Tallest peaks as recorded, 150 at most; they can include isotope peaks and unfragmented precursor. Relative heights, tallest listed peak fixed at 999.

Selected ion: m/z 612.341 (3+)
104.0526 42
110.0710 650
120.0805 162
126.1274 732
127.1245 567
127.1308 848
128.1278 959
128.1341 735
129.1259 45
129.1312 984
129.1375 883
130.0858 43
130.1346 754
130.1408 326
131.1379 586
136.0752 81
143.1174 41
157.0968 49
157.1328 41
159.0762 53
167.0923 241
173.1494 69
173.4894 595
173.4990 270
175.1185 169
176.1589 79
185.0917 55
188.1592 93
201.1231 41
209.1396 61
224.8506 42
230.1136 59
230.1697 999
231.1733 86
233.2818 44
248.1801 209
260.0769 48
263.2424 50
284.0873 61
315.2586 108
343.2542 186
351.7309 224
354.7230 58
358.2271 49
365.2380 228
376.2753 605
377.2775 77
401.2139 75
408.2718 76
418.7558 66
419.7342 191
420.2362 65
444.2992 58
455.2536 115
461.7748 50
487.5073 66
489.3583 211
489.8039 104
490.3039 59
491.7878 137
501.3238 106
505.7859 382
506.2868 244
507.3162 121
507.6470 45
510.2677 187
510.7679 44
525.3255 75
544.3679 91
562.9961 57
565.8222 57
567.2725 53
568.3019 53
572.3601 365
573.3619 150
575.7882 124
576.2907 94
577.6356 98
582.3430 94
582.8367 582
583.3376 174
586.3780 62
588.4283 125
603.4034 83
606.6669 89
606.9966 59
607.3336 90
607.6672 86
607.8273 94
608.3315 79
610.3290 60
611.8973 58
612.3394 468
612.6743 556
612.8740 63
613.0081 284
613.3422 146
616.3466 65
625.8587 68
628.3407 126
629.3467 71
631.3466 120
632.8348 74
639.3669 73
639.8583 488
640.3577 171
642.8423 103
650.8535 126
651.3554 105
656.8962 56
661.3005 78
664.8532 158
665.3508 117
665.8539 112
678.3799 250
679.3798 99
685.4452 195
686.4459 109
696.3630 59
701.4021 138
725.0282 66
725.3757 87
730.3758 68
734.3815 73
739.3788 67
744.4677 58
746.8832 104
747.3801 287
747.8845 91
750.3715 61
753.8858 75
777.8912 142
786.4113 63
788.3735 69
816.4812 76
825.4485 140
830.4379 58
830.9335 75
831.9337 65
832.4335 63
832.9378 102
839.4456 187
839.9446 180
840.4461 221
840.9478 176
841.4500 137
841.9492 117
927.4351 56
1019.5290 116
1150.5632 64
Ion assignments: 230.17 cleaved tag; 129.13 reporter ion; 128.13 reporter ion; 129.14 reporter ion; 127.13 reporter ion; 130.13 reporter ion; 128.13 reporter ion; 126.13 reporter ion; 110.07 imm H; 376.28 y1; 131.14 reporter ion; 127.12 reporter ion; 612.67 parent 3+ iso1; 612.34 parent 3+; 505.79 b7 2+; 572.36 b4; 130.14 reporter ion; 613.01 parent 3+ iso2; 678.38 y4; 506.29 b7 2+ iso1; 685.45 b5; 510.27 y6 2+; 343.25 b1; 120.08 imm F; 664.85 b10 2+; 573.36 b4 iso1; 613.34 parent 3+ iso3; 825.45 y5; 575.79 y7 2+; 507.32 y2; 665.35 b10 2+ iso1; 1019.53 y6; 665.85 b10 2+ iso2; 686.45 b5 iso1; 315.26 a1; 501.32 b3; 746.88 y11 2+; 679.38 y4 iso1; 576.29 y7 2+ iso1; 607.83 b9 2+; 544.37 a4; 607.33 parent-NH3 3+ iso2; 606.67 parent-NH3 3+; 231.17 cleaved tag iso1; 607.67 parent-NH3 3+ iso3; 608.33 b9 2+ iso1; 377.28 y1 iso1; 816.48 b6; 730.38 b11 2+; 1150.56 y7; 607.00 parent-NH3 3+ iso1; 230.11 int. TGA; 696.36 y10 2+; 444.30 b2; 567.27 y7-NH3 2+; 129.13 reporter ion; 510.77 y6 2+ iso1; 104.05 imm M
Call: (+229.16)-LTGAIMH(+57.02)FGNMK(+229.16) (0.90)
Modified residues: a TMT 6/10/11-plex tag on the N-terminus, carbamidomethylation on H7 and a TMT 6/10/11-plex tag on K12; Matched intensity: 61%; Backbone bonds with an ion: 11 of 11; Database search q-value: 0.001; Order not shown by the fragments: none

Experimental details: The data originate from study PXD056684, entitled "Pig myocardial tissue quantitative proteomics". The sample material stems from Sus scrofa domesticus. Sample details: strain: Large White; material: myocardial tissue. Digestion was done with trypsin. Mass spectrometer: Orbitrap Fusion. Fragmentation method: HCD.